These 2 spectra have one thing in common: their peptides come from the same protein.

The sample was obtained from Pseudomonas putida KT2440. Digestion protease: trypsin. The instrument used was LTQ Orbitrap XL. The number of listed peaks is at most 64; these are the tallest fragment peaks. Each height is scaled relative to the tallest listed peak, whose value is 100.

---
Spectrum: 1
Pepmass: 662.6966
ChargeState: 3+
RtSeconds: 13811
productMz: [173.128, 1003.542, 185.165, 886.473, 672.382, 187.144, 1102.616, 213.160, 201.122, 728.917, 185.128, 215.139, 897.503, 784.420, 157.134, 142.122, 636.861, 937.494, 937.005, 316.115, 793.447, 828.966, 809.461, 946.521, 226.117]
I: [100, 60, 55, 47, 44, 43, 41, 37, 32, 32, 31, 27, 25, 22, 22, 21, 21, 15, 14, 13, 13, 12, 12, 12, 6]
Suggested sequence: LTDAEIAAVVGHEIAHALR - high
Marked peaks:
809.461,y7
946.521,y8
1003.542,y9
1102.616,y10
636.861,y12 2+
672.382,y13 2+
728.917,y14 2+
793.447,y15 2+
828.966,y16 2+
886.473,y17 2+
937.005,y18 2+
215.139,b2
187.144,a2
157.134,internal IA-CO
185.128,internal IA
316.115,internal DAE

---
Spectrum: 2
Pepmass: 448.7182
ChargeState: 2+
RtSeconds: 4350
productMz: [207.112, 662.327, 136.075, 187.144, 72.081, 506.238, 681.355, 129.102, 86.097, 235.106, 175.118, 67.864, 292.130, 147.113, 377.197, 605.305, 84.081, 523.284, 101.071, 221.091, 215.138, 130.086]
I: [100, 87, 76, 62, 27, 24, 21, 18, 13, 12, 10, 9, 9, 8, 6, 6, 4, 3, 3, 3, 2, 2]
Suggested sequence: AYGVEMAR - high
Marked peaks:
175.118,y1
377.197,y3
506.238,y4
605.305,y5
662.327,y6
235.106,b2
292.130,b3
207.112,a2
221.091,internal YG
72.081,immonium V
136.075,immonium Y

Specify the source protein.
Peptidase M48 domain-containing protein (PP_0759, Q88PT9).

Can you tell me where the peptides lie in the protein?
LTDAEIAAVVGHEIAHALR (140-158), AYGVEMAR (168-175).

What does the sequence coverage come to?
27 of 279 residues; coverage 10%.